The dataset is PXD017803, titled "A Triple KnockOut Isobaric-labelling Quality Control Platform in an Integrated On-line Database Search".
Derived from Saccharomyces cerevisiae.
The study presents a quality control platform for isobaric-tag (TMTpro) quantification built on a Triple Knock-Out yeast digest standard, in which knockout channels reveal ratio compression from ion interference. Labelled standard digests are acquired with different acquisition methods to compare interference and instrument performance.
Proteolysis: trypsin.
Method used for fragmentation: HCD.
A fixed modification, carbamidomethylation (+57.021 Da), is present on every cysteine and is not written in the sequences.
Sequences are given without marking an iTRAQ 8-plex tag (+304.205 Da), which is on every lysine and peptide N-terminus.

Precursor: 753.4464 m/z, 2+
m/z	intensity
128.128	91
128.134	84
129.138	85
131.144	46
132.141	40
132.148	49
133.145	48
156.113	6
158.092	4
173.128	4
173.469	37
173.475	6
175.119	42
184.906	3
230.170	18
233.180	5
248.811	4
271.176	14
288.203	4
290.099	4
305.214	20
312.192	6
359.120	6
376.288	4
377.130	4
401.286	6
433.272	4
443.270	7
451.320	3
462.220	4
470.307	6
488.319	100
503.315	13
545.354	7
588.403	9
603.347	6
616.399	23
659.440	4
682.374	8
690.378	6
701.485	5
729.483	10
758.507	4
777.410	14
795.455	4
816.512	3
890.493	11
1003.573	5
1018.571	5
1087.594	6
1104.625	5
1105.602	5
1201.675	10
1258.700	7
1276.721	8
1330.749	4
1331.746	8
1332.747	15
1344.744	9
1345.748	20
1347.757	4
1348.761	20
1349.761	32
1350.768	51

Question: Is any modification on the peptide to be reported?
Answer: No, there is none to report.

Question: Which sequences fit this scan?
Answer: PTLISSDSIIR, secure

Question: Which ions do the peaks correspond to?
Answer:
m/z 175.119: y1
m/z 288.203: y2
m/z 401.286: y3
m/z 488.319: y4
m/z 603.347: y5
m/z 690.378: y6
m/z 777.410: y7
m/z 890.493: y8
m/z 1003.573: y9
m/z 1104.625: y10
m/z 503.315: b2
m/z 616.399: b3
m/z 729.483: b4
m/z 816.512: b5
m/z 1018.571: b7
m/z 1105.602: b8
m/z 158.092: y1-NH3
m/z 271.176: y2-NH3
m/z 470.307: y4-H2O
m/z 1087.594: b8-H2O
m/z 588.403: a3
m/z 701.485: a4
m/z 290.099: internal-SSD
m/z 377.130: internal-SSDS
m/z 305.214: whole tag

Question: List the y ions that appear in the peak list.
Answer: y1, y2, y3, y4, y5, y6, y7, y8, y9 and y10.

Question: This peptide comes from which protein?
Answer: Protein YGP1 (YGP1, P38616), residues 224 to 234.